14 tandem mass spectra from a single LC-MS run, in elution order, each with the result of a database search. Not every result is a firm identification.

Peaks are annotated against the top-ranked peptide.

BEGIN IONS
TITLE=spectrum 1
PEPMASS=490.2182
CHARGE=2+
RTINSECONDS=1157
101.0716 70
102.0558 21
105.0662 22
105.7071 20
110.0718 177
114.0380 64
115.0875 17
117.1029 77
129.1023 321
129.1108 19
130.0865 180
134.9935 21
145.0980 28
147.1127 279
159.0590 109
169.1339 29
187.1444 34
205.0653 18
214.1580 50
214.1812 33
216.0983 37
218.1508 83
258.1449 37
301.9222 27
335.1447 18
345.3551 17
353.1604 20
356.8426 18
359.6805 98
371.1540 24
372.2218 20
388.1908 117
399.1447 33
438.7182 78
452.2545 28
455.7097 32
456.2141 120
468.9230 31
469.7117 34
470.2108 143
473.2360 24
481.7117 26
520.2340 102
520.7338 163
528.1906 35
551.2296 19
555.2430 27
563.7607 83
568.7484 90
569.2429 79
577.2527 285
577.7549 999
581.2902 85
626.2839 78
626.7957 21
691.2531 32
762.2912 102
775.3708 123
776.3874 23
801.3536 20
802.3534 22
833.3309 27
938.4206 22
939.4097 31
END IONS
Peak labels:
- y(1) +K, 147.1127
- y(2) +A, 218.1508
- y(4) +YA, 452.2545
- y(5) +E, 581.2902
- y(6)^2 +H, 359.6805
- y(7) +G, 775.3708
- y(7)^2, 388.1908
- y(8)^2 +T, 438.7182
- b(2) +CT, 205.0653
- b(4) +GH, 399.1447
- b(5) +E, 528.1906
- b(6) +Y, 691.2531
- b(7) +A, 762.2912
- b(8) +A, 833.3309
- y(1)-H2O, 129.1023
- y(1)-NH3, 130.0865
- a(4), 371.1540
- precursor-NH3^2, 481.7117
- imm. E, 102.0558
- imm. H, 110.0718
Proposed peptide: CTGHEYAAK, 99%
Chemical formula: C41H62N12O14S; Calculated monoisotopic mass: 978.4229 Da; Precursor error: -1.1 ppm; Intensity explained: 37%; Cleavage: one end was not made by the enzyme

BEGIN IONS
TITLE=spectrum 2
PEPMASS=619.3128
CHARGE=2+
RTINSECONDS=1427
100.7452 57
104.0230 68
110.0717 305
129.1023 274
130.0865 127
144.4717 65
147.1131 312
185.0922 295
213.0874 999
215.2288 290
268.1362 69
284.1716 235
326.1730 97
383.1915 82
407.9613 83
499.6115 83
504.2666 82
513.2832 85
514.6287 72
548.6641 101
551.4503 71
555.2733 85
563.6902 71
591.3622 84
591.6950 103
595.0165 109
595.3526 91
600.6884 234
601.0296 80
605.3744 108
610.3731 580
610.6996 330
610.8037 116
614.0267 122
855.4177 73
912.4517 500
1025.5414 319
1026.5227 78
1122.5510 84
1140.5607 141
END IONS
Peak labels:
- y(1) +K, 147.1131
- y(2) +H, 284.1716
- y(7), 855.4177
- y(8) +G, 912.4517
- y(9) +L, 1025.5414
- y(10) +D, 1140.5607
- b(2) +PD, 213.0874
- b(3) +L, 326.1730
- b(4) +G, 383.1915
- y(1)-H2O, 129.1023
- y(1)-NH3, 130.0865
- y(9)-H2O^2, 504.2666
- y(10)-H2O, 1122.5510
- a(2), 185.0922
- precursor-NH3^2, 610.8037
- imm. H, 110.0717
Proposed peptide: PDLGTQENVHK, 99%
Chemical formula: C52H84N16O19; Calculated monoisotopic mass: 1236.6099 Da; Precursor error: +1.0 ppm; Intensity explained: 56%

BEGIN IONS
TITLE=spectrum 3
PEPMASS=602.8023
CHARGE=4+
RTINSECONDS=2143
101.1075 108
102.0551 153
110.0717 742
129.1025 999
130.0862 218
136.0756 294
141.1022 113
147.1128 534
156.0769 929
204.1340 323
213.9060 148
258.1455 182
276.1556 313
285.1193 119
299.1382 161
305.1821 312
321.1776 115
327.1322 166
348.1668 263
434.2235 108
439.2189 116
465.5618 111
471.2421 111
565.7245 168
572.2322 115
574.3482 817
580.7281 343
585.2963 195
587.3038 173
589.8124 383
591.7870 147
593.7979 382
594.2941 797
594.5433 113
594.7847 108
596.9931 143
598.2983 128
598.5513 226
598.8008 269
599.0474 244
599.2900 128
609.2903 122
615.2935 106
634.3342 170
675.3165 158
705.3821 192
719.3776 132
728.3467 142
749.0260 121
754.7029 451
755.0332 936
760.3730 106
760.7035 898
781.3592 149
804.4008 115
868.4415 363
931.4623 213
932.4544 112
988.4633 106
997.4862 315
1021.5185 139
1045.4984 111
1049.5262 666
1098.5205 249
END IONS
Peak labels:
- y(1) +K, 147.1128
- y(2) +G, 204.1340
- y(3) +T, 305.1821
- y(4) +E, 434.2235
- y(6) +SI, 634.3342
- y(7) +A, 705.3821
- y(8) +Y, 868.4415
- y(9) +E, 997.4862
- y(10) +T, 1098.5205
- y(12)^2 +NH, 675.3165
- y(14)^2 +PN[Deamidated], 781.3592
- y(20)^3, 728.3467
- y(21)^3 +P, 760.7035
- b(11)^2, 587.3038
- b(13)^3 +HT, 471.2421
- b(17)^2, 931.4623
- b(21)^3, 754.7029
- y(1)-H2O, 129.1025
- y(1)-NH3, 130.0862
- y(11)-H2O^2, 609.2903
- a(1), 101.1075
- precursor-H2O^4, 598.2983
- precursor-NH3^4, 598.5513
- int. PN[Deamidated]N, 327.1322
- imm. E, 102.0551
- imm. H, 110.0717
- imm. Y, 136.0756
- precursor-NH3^4+i, 598.8008
- precursor-NH3^4+2i, 599.0474
- b(21)^3+i, 755.0332
Proposed peptide: KPAPRAPEPN[Deamidated]NHTEYASIETGK, 80%; or KPAPRAPEPNN[Deamidated]HTEYASIETGK, 15%
The fragments leave the site open.

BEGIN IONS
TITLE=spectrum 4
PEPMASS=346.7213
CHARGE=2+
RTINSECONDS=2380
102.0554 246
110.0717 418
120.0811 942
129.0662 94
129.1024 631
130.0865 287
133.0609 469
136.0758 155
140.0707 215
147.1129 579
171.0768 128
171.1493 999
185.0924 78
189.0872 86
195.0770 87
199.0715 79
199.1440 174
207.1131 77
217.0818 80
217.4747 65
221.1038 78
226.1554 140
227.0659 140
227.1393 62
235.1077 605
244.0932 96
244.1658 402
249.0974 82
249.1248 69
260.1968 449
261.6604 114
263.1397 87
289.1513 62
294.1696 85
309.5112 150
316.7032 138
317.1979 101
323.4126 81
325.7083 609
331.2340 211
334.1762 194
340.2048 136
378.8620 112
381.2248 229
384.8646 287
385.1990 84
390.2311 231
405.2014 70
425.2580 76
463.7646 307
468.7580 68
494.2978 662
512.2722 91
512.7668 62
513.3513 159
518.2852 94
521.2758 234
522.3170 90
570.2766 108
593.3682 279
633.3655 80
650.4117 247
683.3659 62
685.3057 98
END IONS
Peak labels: -
Proposed peptide: not identified

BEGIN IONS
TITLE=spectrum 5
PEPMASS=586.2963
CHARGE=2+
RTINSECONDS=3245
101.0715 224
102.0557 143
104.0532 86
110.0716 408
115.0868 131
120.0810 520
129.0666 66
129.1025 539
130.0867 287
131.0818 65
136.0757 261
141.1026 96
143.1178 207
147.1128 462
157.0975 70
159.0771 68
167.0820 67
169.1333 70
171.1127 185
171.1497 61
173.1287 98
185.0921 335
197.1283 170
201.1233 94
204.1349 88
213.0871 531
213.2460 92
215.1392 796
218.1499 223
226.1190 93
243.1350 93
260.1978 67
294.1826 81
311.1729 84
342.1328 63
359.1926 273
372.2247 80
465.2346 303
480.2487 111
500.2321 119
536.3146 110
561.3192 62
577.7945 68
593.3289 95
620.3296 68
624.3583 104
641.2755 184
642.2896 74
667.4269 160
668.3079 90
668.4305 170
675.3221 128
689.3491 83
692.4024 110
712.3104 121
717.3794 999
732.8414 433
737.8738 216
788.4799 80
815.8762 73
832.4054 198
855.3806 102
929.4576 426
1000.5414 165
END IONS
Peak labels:
- y(1) +K, 147.1128
- y(2) +A, 218.1499
- y(6), 620.3296
- y(7) +P, 717.3794
- y(7)^2, 359.1926
- y(8) +D, 832.4054
- y(9) +P, 929.4576
- y(9)^2, 465.2346
- b(2) +EI, 243.1350
- y(1)-H2O, 129.1025
- y(1)-NH3, 130.0867
- y(2)-NH3, 201.1233
- a(1), 102.0557
- a(2), 215.1392
- int. PSSIN[Deamidated], 500.2321
Proposed peptide: EIPDPSSIN[Deamidated]AK, 95%
Chemical formula: C50H82N12O20; Calculated monoisotopic mass: 1170.5768 Da; Precursor error: +1.0 ppm; Intensity explained: 41%

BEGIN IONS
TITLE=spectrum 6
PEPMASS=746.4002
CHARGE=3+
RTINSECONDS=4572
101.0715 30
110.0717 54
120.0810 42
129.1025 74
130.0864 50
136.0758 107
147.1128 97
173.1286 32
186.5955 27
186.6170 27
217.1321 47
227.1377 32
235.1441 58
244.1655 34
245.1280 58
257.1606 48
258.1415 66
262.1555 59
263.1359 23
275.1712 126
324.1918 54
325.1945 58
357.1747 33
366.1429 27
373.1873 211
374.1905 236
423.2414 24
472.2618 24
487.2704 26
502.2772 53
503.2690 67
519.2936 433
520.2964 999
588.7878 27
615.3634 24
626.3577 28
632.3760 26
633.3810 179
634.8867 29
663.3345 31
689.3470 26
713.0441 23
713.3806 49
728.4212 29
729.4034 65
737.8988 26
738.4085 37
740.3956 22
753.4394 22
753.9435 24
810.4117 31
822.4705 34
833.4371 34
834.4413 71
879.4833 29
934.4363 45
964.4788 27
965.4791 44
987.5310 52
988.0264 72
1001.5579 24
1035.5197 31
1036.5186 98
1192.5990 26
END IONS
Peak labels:
- y(1) +K, 147.1128
- y(14)^2, 753.4394
- y(16)^2 +DH, 879.4833
- y(18)^2 +CI, 987.5310
- y(19)^3 +Y, 713.0441
- b(2) +VY, 263.1359
- b(3) +C, 366.1429
- y(1)-H2O, 129.1025
- y(1)-NH3, 130.0864
- b(2)-H2O, 245.1280
- a(2), 235.1441
- precursor-NH3^3, 740.3956
- imm. H, 110.0717
- imm. Y, 136.0758
- y(19)^3+i, 713.3806
- y(14)^2+i, 753.9435
- y(18)^2+i, 988.0264
Proposed peptide: VYCIDHTYTTIRVPVAASVK at M+1, 65%; or something unlisted, 35%

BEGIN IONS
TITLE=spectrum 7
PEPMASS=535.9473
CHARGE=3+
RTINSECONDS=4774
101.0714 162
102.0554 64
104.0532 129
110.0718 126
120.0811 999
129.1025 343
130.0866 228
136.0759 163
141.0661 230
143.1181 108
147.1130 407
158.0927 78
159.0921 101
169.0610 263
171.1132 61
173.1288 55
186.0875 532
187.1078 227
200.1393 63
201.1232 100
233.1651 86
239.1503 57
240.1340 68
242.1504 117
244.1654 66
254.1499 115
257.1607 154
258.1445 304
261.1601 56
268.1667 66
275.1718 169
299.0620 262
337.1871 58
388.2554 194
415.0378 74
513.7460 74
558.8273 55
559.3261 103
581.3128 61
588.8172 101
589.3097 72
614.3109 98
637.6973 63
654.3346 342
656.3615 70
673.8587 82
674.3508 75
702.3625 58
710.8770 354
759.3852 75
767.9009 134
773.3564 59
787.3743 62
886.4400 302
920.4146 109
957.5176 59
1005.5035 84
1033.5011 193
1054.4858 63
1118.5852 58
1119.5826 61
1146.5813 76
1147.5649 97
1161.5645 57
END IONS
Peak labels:
- y(1) +K, 147.1130
- y(2) +Q, 275.1718
- y(3) +L, 388.2554
- y(4)^2 +F, 268.1667
- y(10)^2, 588.8172
- y(11)^2 +M, 654.3346
- y(12)^2 +I, 710.8770
- y(13)^2 +N, 767.9009
- b(2) +AN, 186.0875
- y(1)-H2O, 129.1025
- y(1)-NH3, 130.0866
- y(2)-H2O, 257.1607
- y(2)-NH3, 258.1445
- y(12)-NH3^2, 702.3625
- y(13)-NH3^2, 759.3852
- b(2)-NH3, 169.0610
- b(10)-NH3, 1054.4858
- a(2), 158.0927
- int. GL-CO, 143.1181
- int. GL, 171.1132
- int. LF-CO, 233.1651
- int. LQ, 242.1504
- int. LF, 261.1601
- imm. Q, 101.0714
- imm. M, 104.0532
- imm. F, 120.0811
Proposed peptide: ANIMRMSD[Dehydrated]GLFLQK, 65%; or ANIMRMS[Dehydrated]DGLFLQK, 20%; or something unlisted, 15%
The fragments leave the site open.

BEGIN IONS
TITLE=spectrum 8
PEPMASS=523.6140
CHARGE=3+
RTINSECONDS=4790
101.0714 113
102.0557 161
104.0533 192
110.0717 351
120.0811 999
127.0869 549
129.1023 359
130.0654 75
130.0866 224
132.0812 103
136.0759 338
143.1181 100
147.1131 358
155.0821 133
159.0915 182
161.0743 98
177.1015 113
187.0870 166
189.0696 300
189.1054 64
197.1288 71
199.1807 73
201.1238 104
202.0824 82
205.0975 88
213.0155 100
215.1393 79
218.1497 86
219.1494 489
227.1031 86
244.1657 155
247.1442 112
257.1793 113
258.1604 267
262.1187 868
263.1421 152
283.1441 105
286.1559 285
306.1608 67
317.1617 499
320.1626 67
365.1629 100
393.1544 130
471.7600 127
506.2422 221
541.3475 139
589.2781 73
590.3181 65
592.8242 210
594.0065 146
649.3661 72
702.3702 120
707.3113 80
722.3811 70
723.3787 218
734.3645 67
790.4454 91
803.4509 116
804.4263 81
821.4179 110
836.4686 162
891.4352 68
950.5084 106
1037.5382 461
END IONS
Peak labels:
- y(1) +K, 147.1131
- y(2) +A, 218.1497
- y(7), 723.3787
- y(8) +I, 836.4686
- y(9) +N, 950.5084
- y(10) +S, 1037.5382
- b(2) +VW, 286.1559
- y(1)-H2O, 129.1023
- y(1)-NH3, 130.0866
- y(2)-NH3, 201.1238
- a(2), 258.1604
- int. D[Dehydrated]GTH, 393.1544
- imm. H, 110.0717
- imm. F, 120.0811
- imm. W, 159.0915
Proposed peptide: VWFVSNID[Dehydrated]GTHIAK, 55%; or VWFVSNIDGT[Dehydrated]HIAK, 30%; or something unlisted, 15%
The fragments leave the site open.

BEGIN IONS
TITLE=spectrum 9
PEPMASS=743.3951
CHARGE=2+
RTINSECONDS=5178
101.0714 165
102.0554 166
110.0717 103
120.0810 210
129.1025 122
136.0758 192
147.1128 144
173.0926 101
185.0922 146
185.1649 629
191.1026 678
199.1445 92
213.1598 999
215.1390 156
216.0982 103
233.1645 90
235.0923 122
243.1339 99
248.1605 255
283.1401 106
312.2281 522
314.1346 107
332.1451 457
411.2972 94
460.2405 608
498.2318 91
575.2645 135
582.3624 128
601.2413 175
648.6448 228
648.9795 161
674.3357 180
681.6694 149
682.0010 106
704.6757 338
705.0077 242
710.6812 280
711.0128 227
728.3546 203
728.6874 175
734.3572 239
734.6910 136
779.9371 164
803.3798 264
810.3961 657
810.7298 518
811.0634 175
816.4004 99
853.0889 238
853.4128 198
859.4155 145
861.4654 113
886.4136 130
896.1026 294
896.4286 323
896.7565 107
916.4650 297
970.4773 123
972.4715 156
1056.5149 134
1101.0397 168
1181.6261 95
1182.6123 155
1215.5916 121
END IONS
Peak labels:
- y(2) +TA, 191.1026
- b(2) +VI, 213.1598
- b(3) +V, 312.2281
- b(4) +V, 411.2972
- b(6) +GN, 582.3624
- y(2)-H2O, 173.0926
- y(9)-H2O, 886.4136
- a(2), 185.1649
- int. NPA, 283.1401
- int. PANTN, 498.2318
- int. PANTNC, 601.2413
Proposed peptide: VIVVGNPANTNCLTA, 85%; or something unlisted, 15%
Chemical formula: C63H108N18O21S; Calculated monoisotopic mass: 1484.7657 Da; Precursor error: +6.7 ppm; Intensity explained: 25%; Cleavage: one end was not made by the enzyme

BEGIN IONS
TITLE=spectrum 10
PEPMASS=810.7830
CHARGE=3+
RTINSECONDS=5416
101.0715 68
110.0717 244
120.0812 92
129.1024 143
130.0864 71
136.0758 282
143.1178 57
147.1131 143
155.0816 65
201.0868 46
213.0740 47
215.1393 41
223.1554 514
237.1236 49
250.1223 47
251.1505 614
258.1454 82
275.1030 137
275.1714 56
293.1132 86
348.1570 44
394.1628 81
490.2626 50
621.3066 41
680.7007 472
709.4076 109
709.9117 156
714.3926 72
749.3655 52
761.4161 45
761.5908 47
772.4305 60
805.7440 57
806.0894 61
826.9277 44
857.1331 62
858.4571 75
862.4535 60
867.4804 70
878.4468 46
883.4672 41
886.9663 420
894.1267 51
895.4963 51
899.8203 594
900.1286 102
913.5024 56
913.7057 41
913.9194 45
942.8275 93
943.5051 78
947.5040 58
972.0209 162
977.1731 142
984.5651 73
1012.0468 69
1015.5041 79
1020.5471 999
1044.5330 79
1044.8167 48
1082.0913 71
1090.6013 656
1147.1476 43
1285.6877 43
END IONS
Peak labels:
- y(1) +K, 147.1131
- y(2) +Q, 275.1714
- y(4) +SQ, 490.2626
- y(5) +M, 621.3066
- y(6) +Q, 749.3655
- y(7) +I, 862.4535
- y(11), 1285.6877
- y(18)^2, 984.5651
- y(20)^2 +PD, 1090.6013
- y(21)^2 +L, 1147.1476
- b(2) +HL, 251.1505
- y(1)-H2O, 129.1024
- y(1)-NH3, 130.0864
- y(2)-NH3, 258.1454
- y(4)-NH3^2, 237.1236
- y(8)-H2O, 943.5051
- y(20)-NH3^2, 1082.0913
- b(9)-H2O, 913.5024
- a(2), 223.1554
- imm. Q, 101.0715
- imm. H, 110.0717
Proposed peptide: HLPDLAARGTLPLNVIQMSQQK, 90%
Chemical formula: C106H180N32O31S; Calculated monoisotopic mass: 2429.3213 Da; Precursor error: +2.4 ppm; Intensity explained: 37%

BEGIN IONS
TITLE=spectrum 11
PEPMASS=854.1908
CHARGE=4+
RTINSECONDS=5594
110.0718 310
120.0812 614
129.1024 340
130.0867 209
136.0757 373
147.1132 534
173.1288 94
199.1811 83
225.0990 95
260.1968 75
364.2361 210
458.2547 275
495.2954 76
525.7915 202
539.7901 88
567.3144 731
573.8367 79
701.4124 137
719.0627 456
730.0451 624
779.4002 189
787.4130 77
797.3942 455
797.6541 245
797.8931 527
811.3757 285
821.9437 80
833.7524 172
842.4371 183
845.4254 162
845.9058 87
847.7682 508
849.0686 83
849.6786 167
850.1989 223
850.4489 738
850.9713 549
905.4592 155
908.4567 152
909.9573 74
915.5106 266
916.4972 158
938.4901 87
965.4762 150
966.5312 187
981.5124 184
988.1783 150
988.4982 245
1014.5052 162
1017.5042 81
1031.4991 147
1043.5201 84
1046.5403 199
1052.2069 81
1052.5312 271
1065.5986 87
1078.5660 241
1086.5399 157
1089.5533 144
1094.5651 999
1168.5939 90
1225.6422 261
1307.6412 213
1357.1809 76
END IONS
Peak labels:
- y(1) +K, 147.1132
- y(2) +L, 260.1968
- y(10)^2, 573.8367
- y(15)^2, 850.9713
- y(18)^2 +EFD, 1046.5403
- y(20)^2 +FP, 1168.5939
- y(20)^3, 779.4002
- y(21)^3 +Y, 833.7524
- y(22)^2 +D, 1307.6412
- y(23)^2 +V, 1357.1809
- y(25)^3 +HL, 988.4982
- y(26)^3 +S, 1017.5042
- y(27)^4 +H, 797.6541
- b(3) +ILH, 364.2361
- b(6) +SHL, 701.4124
- b(8) +VD, 915.5106
- b(8)^2, 458.2547
- b(9) +Y, 1078.5660
- b(9)^2, 539.7901
- b(10) +F, 1225.6422
- b(25)^3, 965.4762
- b(26)^3 +F, 1014.5052
- y(1)-H2O, 129.1024
- y(1)-NH3, 130.0867
- y(15)-NH3^2, 842.4371
- y(19)-NH3^2, 1086.5399
- a(2), 199.1811
- precursor-H2O^4, 849.6786
- int. HS, 225.0990
- imm. H, 110.0718
- imm. F, 120.0812
- imm. Y, 136.0757
Proposed peptide: ILHSHLVDYFPEFDGPQ[Deamidated]RDAQAAREFILK, 60%; or ILHSHLVDYFPEFDGPQRDAQ[Deamidated]AAREFILK, 15%; or ILHSHLVDYFPEFDGPQR[Deamidated]DAQAAREFILK, 10%; or ILHSHLVDYFPEFDGPQRDAQAAREFILK at M+1, 5%

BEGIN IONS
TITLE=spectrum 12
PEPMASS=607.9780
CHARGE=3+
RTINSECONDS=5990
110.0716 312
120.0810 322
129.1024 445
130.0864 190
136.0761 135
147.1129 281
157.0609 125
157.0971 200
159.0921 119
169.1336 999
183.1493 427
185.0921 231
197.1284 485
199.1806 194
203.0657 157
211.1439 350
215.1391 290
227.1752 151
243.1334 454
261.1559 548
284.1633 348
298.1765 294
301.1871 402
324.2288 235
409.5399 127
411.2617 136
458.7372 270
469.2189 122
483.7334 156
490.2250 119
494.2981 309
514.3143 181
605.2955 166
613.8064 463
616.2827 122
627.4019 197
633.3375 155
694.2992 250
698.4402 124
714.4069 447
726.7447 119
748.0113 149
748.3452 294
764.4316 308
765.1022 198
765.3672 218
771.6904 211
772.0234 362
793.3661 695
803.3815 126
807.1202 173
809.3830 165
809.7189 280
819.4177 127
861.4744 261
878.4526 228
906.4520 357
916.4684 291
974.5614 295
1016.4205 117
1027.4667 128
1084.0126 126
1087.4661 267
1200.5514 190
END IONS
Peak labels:
- y(1) +K, 147.1129
- y(3) +PG, 301.1871
- y(6) +NAF, 633.3375
- y(7) +W, 819.4177
- y(8) +P, 916.4684
- y(8)^2, 458.7372
- b(6), 694.2992
- b(7) +V, 793.3661
- b(8) +L, 906.4520
- y(1)-H2O, 129.1024
- y(1)-NH3, 130.0864
- y(3)-NH3, 284.1633
- a(7), 765.3672
- a(8), 878.4526
- int. PWNA, 469.2189
- imm. F, 120.0810
- imm. Y, 136.0761
- imm. W, 159.0921
Proposed peptide: DARMYGVLPWNAFPGK, 90%
Chemical formula: C85H124N22O21S; Calculated monoisotopic mass: 1820.9032 Da; Precursor error: +4.9 ppm; Intensity explained: 30%; Cleavage: one end was not made by the enzyme

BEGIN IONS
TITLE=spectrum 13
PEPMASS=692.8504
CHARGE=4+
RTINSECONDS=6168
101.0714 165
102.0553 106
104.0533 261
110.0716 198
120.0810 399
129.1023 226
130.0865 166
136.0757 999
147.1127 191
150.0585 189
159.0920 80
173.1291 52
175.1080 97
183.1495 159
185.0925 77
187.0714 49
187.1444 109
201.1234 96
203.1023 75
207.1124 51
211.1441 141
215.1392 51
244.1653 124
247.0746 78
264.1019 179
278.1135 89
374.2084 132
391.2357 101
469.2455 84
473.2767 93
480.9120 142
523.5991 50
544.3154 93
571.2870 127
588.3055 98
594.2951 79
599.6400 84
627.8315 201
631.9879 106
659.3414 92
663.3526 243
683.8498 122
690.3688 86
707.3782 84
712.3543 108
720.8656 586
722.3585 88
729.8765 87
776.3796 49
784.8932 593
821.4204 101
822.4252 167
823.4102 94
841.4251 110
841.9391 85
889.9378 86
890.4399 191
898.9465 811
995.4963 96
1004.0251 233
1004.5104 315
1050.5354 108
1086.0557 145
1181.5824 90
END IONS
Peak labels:
- y(1) +M, 150.0585
- y(2) +N, 264.1019
- b(4)^3, 185.0925
- b(7)^2 +LRD, 469.2455
- b(9)^2 +GF, 571.2870
- b(10)^2 +L, 627.8315
- b(11)^2 +A, 663.3526
- b(12)^2 +D, 720.8656
- b(12)^3, 480.9120
- b(13)^2 +Q, 784.8932
- b(13)^3, 523.5991
- b(14)^2 +L, 841.4251
- b(15)^2 +D, 898.9465
- b(15)^3, 599.6400
- b(16)^3 +P, 631.9879
- b(17)^2 +I, 1004.0251
- y(2)-NH3, 247.0746
- b(12)-NH3^2, 712.3543
- b(13)-NH3^2, 776.3796
- b(15)-H2O^2, 889.9378
- b(15)-NH3^2, 890.4399
- b(17)-NH3^2, 995.4963
- a(1), 101.0714
- int. PI-CO, 183.1495
- int. AD, 187.0714
- int. PI, 211.1441
- int. YN, 278.1135
- int. PIY, 374.2084
- int. PIYV, 473.2767
- int. PIYVA, 544.3154
- int. PIYVAY, 707.3782
- imm. M, 104.0533
- imm. H, 110.0716
- imm. F, 120.0810
- imm. Y, 136.0757
Proposed peptide: QRMHLRDGFLADQLDPIYVAYNM at M+2, 90%
Chemical formula: C123H188N34O35S2; Calculated monoisotopic mass: 2765.3418 Da; Intensity explained: 69%

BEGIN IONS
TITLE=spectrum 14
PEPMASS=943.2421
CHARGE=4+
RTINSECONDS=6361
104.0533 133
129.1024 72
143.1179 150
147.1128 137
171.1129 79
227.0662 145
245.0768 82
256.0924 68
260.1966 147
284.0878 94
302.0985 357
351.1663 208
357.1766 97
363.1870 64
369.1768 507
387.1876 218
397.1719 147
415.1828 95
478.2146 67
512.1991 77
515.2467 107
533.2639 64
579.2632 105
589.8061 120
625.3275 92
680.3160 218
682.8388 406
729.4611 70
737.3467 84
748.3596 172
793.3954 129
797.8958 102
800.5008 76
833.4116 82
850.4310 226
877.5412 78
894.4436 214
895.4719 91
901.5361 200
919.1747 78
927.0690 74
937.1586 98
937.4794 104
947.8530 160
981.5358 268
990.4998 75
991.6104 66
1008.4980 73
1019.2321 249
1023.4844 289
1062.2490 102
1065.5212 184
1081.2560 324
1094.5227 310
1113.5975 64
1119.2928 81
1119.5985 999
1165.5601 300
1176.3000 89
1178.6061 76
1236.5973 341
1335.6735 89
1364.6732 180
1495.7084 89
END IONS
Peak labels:
- y(1) +K, 147.1128
- y(2) +L, 260.1966
- y(7), 729.4611
- y(8) +A, 800.5008
- y(9) +T, 901.5361
- y(17)^2, 877.5412
- y(18)^2 +V, 927.0690
- y(27)^3, 947.8530
- y(28)^3 +T, 981.5358
- y(29)^3 +L, 1019.2321
- y(30)^3 +E, 1062.2490
- y(31)^3 +G, 1081.2560
- b(2) +EN[Deamidated], 245.0768
- b(3) +G, 302.0985
- b(4) +I, 415.1828
- y(1)-H2O, 129.1024
- b(2)-H2O, 227.0662
- b(3)-H2O, 284.0878
- b(4)-H2O, 397.1719
- b(5)-NH3, 512.1991
- a(4), 387.1876
Proposed peptide: EN[Deamidated]GINGELTSADRETAEEVSARIVQVVTAEAVAVLK, 40%; or something unlisted, 60%

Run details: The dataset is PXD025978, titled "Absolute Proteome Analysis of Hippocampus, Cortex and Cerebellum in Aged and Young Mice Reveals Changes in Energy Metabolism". Sample: Mus musculus. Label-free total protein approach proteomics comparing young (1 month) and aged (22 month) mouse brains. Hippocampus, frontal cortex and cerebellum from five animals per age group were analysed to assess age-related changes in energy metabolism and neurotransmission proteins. Proteolytic enzyme: trypsin. How were the spectra acquired? On Q Exactive HF, using HCD.